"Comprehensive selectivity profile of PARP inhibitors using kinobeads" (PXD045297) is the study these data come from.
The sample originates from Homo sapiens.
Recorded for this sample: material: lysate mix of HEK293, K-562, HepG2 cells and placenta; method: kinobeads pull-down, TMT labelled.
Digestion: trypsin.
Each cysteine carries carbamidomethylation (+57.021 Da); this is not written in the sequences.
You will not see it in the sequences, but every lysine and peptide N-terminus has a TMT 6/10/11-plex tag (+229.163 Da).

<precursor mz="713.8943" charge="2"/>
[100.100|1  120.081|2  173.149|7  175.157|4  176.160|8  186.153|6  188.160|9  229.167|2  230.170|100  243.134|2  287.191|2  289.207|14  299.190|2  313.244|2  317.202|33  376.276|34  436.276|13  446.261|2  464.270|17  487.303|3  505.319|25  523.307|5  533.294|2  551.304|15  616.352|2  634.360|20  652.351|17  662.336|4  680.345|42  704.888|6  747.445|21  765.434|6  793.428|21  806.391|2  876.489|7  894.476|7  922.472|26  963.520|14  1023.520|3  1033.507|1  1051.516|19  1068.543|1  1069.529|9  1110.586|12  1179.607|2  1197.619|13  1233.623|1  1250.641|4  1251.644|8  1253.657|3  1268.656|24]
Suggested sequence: SFSELEEK
Match probability: 99%
Calculated monoisotopic mass: 1425.7757 Da
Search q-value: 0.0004
Protein's organism: Homo sapiens
Order not shown by the fragments: none
Marked peaks: cleaved tag 230.17, b4+ 680.35, y1+ 376.28, b1+ 317.20, b6+ 922.47, y2+ 505.32, y4+ 747.45, b5+ 793.43, y3+ 634.36, b7+ 1051.52, a4+ 652.35, b2+ 464.27, b3+ 551.30, a1+ 289.21, y6+ 963.52, a2+ 436.28, y7+ 1110.59, y5+ 876.49, a6+ 894.48, p-H2O++ 704.89, a5+ 765.43, a3+ 523.31, b4-H2O+ 662.34, y2-H2O+ 487.30, a7+ 1023.52, immonium F 120.08, y3-H2O+ 616.35, b3-H2O+ 533.29, b2-H2O+ 446.26, int(EL) 243.13, b7-H2O+ 1033.51